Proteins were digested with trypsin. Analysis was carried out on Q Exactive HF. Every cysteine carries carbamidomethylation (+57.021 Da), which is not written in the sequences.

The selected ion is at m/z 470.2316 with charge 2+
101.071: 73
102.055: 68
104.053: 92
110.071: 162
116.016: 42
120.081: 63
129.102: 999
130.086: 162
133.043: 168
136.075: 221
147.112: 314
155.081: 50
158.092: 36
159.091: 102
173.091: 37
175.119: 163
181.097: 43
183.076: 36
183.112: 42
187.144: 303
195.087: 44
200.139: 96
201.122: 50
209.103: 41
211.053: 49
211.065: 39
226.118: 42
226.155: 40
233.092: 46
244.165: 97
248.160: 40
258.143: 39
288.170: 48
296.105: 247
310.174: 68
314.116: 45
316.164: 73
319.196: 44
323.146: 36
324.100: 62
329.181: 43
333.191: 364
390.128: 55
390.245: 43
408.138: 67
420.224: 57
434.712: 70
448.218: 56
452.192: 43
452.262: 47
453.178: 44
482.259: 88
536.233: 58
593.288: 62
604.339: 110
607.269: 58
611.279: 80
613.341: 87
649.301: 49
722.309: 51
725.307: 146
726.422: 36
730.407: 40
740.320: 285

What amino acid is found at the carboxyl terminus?
Lysine (K).

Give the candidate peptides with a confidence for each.
AKEYDWK (very high)

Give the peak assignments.
102.055 is E immonium, 129.102 is y1-H2O, 130.086 is y1-NH3, 136.075 is Y immonium, 147.112 is y1, 159.091 is W immonium, 183.112 is b2-NH3, 200.139 is b2, 316.164 is y2-NH3, 329.181 is b3, 333.191 is y2, 390.128 is internal EYD-H2O, 408.138 is internal EYD, 434.712 is y6^2, 448.218 is y3, 536.233 is internal KEYD, 607.269 is b5, 611.279 is y4, 722.309 is y5-H2O, 740.320 is y5

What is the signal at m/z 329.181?
It is b3 at m/z 329.181: the first 3 residues (AKE), charge 1+.

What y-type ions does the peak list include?
y1, y2, y3, y4, y5 and y6.

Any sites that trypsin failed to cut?
1 missed, following K2.

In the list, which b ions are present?
b2, b3 and b5.